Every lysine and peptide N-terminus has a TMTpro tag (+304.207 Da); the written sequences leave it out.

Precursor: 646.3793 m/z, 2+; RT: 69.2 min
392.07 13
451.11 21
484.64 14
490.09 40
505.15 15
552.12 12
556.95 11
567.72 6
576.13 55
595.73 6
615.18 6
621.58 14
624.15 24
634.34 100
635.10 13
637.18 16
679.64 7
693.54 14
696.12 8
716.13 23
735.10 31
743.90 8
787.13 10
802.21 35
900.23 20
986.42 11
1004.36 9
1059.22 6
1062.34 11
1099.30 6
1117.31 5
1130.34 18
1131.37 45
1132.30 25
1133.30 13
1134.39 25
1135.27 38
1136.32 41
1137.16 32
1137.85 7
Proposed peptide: SLAPETTIR
Estimated confidence: near certain, 99%
PTMs: only the fixed ones
Chemical formula: C50[13C]7H99N13[15N]2O18
Theoretical neutral mass: 1290.7468 Da
Error: -2.1 ppm
Neutral mass: 1290.744 Da
Termini: one end was not made by the enzyme
Residues whose order the peaks leave open: P4-E5
Peak assignments:
392.07 13 b1
451.11 21 ?
484.64 14 ?
490.09 40 y4
505.15 15 b2
552.12 12 ?
556.95 11 ?
567.72 6 ?
576.13 55 b3
595.73 6 ?
615.18 6 ?
621.58 14 ?
624.15 24 ?
634.34 100 ?
635.10 13 ?
637.18 16 precursor-H2O++
679.64 7 ?
693.54 14 ?
696.12 8 ?
716.13 23 y6
735.10 31 ?
743.90 8 ?
787.13 10 y7
802.21 35 b5
900.23 20 y8
986.42 11 b7-H2O
1004.36 9 b7
1059.22 6 ?
1062.34 11 ?
1099.30 6 b8-H2O
1117.31 5 b8
1130.34 18 ?
1131.37 45 ?
1132.30 25 ?
1133.30 13 ?
1134.39 25 ?
1135.27 38 ?
1136.32 41 ?
1137.16 32 ?
1137.85 7 ?

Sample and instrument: The sample comes from Bacillus phage SPO1. Infected lysate plus ligand (200 µM) heated 48–58 °C; soluble fraction reduced, alkylated, precipitated, trypsin/LysC digested, TMTpro 16-plex labelled, pooled, high-pH fractionated (6); Orbitrap Eclipse with FAIMS, 180-min nanoLC, SPS-MS3 quantification. Sample details: material: phage-infected cell lysate; extract: soluble protein after heat treatment (PISA); multiplexed conditions: buffer control, 3′3′-cGAMP 200 µM, 3′3′-cGG 200 µM; heat gradient 48–58 °C. Enzymatic digestion was performed using trypsin. The fragmentation method was CID, and the measurements were made on Orbitrap Eclipse. The fragment scans are low resolution (about ±0.5 m/z).